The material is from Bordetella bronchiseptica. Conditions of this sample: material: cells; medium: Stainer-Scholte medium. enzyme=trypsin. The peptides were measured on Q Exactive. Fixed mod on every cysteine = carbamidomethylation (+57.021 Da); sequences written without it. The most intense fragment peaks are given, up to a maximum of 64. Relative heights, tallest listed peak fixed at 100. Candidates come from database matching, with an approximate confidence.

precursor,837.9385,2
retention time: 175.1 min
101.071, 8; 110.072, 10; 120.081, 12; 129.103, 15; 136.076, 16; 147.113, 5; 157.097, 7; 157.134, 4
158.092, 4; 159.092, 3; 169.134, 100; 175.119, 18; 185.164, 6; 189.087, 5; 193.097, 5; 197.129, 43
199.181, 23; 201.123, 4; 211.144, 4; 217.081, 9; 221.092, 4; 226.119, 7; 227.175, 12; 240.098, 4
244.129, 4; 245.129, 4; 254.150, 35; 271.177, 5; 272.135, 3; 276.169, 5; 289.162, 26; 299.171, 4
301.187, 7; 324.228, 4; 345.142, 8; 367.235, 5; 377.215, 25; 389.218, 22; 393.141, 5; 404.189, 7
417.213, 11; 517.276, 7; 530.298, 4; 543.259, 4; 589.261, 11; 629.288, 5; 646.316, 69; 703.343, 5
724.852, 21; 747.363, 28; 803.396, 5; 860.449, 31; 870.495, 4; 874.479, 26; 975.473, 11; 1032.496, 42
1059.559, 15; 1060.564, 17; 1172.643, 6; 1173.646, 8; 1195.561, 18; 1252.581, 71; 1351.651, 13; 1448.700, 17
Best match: LLPVGYGDLTPGDTTR
How sure: 99%
PTMs: none
Elemental formula: C74H119N19O25
Precursor error: -0.0 ppm
Bonds covered: 12 of 15
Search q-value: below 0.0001
From protein: DNA topoisomerase 4 subunit B (parE, A0ABR4RBA3)
Protein's organism: Bordetella bronchiseptica
Neutral mass: 1673.862 Da
Residues whose order the peaks leave open: P11-D13
Ion assignments: internal VG-CO 129.103, Imm-Y 136.076, internal VG 157.097, y1-NH3 158.092, internal PV-CO 169.134, y1 175.119, internal DT-CO 189.087, internal GY-CO 193.097, internal PV 197.129, a2 199.181, internal LP 211.144, internal DT 217.081, internal GY 221.092, b2 227.175, internal PVG 254.150, y2 276.169, b3 324.228, internal LPVG 367.235, y3 377.215, internal GYGD 393.141, internal PVGY 417.213, internal PVGYGD 589.261, y6-NH3 629.288, y6 646.316, y14++ 724.852, y7 747.363, y8 860.449, y9 975.473, y10 1032.496, y11 1195.561, y12 1252.581, y13 1351.651, y14 1448.700